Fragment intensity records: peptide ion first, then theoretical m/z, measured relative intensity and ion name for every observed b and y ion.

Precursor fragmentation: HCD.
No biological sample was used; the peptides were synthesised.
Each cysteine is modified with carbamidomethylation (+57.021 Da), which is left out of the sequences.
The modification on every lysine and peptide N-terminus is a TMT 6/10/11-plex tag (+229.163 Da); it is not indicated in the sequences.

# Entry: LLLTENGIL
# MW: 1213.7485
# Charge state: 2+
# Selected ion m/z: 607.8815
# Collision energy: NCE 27
# | Peak m/z | intensity | assignment
--- | --- | --- | ---
1 | 1083.66 | 4 | b8
2 | 970.58 | 100 | b7
3 | 913.56 | 6 | b6
4 | 799.51 | 19 | b5
5 | 670.47 | 15 | b4
6 | 569.42 | 15 | b3
7 | 456.34 | 3 | b2
8 | 245.19 | 5 | y2
9 | 132.10 | 5 | y1

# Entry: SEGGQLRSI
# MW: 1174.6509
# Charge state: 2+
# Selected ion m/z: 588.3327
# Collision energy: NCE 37
# | Peak m/z | intensity | assignment
--- | --- | --- | ---
1 | 859.46 | 19 | y8
2 | 801.43 | 34 | b6
3 | 730.42 | 44 | y7
4 | 688.35 | 100 | b5
5 | 560.29 | 23 | b4
6 | 522.79 | 28 | b8^2
7 | 503.27 | 13 | b3
8 | 479.27 | 96 | b7^2
9 | 446.24 | 23 | b2
10 | 375.24 | 7 | y3
11 | 317.20 | 19 | b1
12 | 219.13 | 25 | y2
13 | 132.10 | 6 | y1

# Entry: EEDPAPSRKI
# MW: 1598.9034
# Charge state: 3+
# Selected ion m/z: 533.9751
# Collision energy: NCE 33
# | Peak m/z | intensity | assignment
--- | --- | --- | ---
1 | 603.28 | 55 | b3
2 | 499.32 | 100 | y7^2
3 | 488.26 | 1 | b2
4 | 415.28 | 1 | y5^2

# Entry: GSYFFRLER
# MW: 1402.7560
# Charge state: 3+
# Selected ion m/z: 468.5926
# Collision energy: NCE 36
# | Peak m/z | intensity | assignment
--- | --- | --- | ---
1 | 831.42 | 8 | b5
2 | 684.36 | 50 | b4
3 | 615.33 | 27 | b8^2
4 | 559.29 | 6 | y8^2
5 | 550.81 | 4 | b7^2
6 | 537.29 | 100 | b3
7 | 515.78 | 6 | y7^2
8 | 494.27 | 23 | b6^2
9 | 417.25 | 38 | y3
10 | 374.22 | 54 | b2
11 | 360.71 | 3 | y5^2
12 | 304.16 | 14 | y2
13 | 287.19 | 7 | b1
14 | 175.12 | 86 | y1

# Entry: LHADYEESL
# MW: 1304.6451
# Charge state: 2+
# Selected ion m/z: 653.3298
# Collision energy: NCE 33
# | Peak m/z | intensity | assignment
--- | --- | --- | ---
1 | 1174.56 | 2 | b8
2 | 1087.53 | 11 | b7
3 | 958.48 | 19 | b6
4 | 829.44 | 17 | b5
5 | 666.38 | 53 | b4
6 | 587.78 | 20 | b8^2
7 | 551.35 | 16 | b3
8 | 544.27 | 64 | b7^2
9 | 480.31 | 18 | b2
10 | 479.75 | 100 | b6^2
11 | 415.22 | 47 | b5^2
12 | 348.18 | 3 | y3
13 | 343.25 | 8 | b1
14 | 333.69 | 80 | b4^2
15 | 219.13 | 41 | y2
16 | 132.10 | 19 | y1

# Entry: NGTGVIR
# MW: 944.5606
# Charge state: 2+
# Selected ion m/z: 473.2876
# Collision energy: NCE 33
# | Peak m/z | intensity | assignment
--- | --- | --- | ---
1 | 771.46 | 34 | b6
2 | 658.37 | 100 | b5
3 | 602.36 | 14 | y6
4 | 559.30 | 47 | b4
5 | 545.34 | 3 | y5
6 | 502.28 | 4 | b3
7 | 444.29 | 4 | y4
8 | 401.23 | 3 | b2
9 | 344.21 | 12 | b1
10 | 288.20 | 3 | y2
11 | 175.12 | 79 | y1

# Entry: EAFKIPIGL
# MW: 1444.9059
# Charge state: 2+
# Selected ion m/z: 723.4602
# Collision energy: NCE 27
# | Peak m/z | intensity | assignment
--- | --- | --- | ---
1 | 1087.71 | 6 | y8
2 | 1047.66 | 19 | b5
3 | 1016.67 | 4 | y7
4 | 934.58 | 6 | b4
5 | 869.60 | 3 | y6
6 | 657.91 | 30 | b8^2
7 | 629.40 | 100 | b7^2
8 | 577.32 | 3 | b3
9 | 572.86 | 3 | b6^2
10 | 524.33 | 73 | b5^2
11 | 512.34 | 3 | y5
12 | 467.79 | 8 | b4^2
13 | 430.25 | 5 | b2
14 | 399.26 | 24 | y4
15 | 359.21 | 9 | b1

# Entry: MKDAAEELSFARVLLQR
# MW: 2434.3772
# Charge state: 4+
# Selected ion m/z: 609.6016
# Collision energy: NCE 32
# | Peak m/z | intensity | assignment
--- | --- | --- | ---
1 | 801.95 | 100 | y14^2
2 | 754.43 | 50 | b16^3
3 | 617.33 | 50 | b7^2
4 | 417.25 | 100 | b3^2

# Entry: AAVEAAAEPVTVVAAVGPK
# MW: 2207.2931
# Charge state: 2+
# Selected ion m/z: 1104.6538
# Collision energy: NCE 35
# | Peak m/z | intensity | assignment
--- | --- | --- | ---
1 | 1608.95 | 4 | y15
2 | 1579.89 | 5 | b15
3 | 1537.92 | 3 | y14
4 | 1508.85 | 6 | b14
5 | 1466.88 | 6 | y13
6 | 1437.82 | 7 | b13
7 | 1395.84 | 8 | y12
8 | 1338.75 | 4 | b12
9 | 1266.80 | 27 | y11
10 | 1239.68 | 5 | b11
11 | 1138.63 | 8 | b10
12 | 1070.68 | 9 | y9
13 | 1039.56 | 4 | b9
14 | 969.63 | 8 | y8
15 | 942.51 | 100 | b8
16 | 870.56 | 12 | y7
17 | 813.47 | 49 | b7
18 | 771.49 | 22 | y6
19 | 742.43 | 51 | b6
20 | 700.46 | 21 | y5
21 | 671.39 | 43 | b5
22 | 629.42 | 22 | y4
23 | 600.36 | 45 | b4
24 | 530.35 | 73 | y3
25 | 473.33 | 53 | y2
26 | 471.31 | 28 | b3
27 | 376.28 | 36 | y1
28 | 372.24 | 32 | b2
29 | 301.21 | 23 | b1